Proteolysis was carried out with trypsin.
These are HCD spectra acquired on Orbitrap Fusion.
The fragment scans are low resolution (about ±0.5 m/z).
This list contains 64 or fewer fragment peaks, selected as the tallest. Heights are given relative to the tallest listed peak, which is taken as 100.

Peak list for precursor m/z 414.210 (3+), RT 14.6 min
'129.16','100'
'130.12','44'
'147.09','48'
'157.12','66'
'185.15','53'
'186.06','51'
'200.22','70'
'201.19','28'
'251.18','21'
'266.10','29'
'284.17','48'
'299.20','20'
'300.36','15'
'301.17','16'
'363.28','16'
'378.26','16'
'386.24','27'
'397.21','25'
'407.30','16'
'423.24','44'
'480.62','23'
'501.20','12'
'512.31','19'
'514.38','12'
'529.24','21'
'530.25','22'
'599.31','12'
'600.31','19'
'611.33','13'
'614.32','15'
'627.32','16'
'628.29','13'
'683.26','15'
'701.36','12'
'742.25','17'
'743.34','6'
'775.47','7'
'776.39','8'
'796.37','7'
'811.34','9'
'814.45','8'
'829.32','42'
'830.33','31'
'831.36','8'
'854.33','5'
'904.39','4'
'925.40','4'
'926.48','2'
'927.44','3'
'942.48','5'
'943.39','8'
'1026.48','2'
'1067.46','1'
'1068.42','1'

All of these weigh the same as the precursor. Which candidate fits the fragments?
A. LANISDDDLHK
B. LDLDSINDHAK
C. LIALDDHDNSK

A, which is LANISDDDLHK. Compare the matched b and y ions: 12 for A, 2 for B and 5 for C.

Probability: 99%
Matched peaks: 129.16 y(1)-H2O; 147.09 y(1); 157.12 a(2); 185.15 b(2); 266.10 y(2)-H2O; 284.17 y(2); 299.20 b(3); 397.21 y(3); 512.31 y(4); 529.24 y(9)(2+); 614.32 b(6); 627.32 y(5); 742.25 y(6); 743.34 y(6) 13C; 811.34 y(7)-H2O; 829.32 y(7); 925.40 y(8)-NH3; 926.48 y(8)-NH3 13C; 942.48 y(8)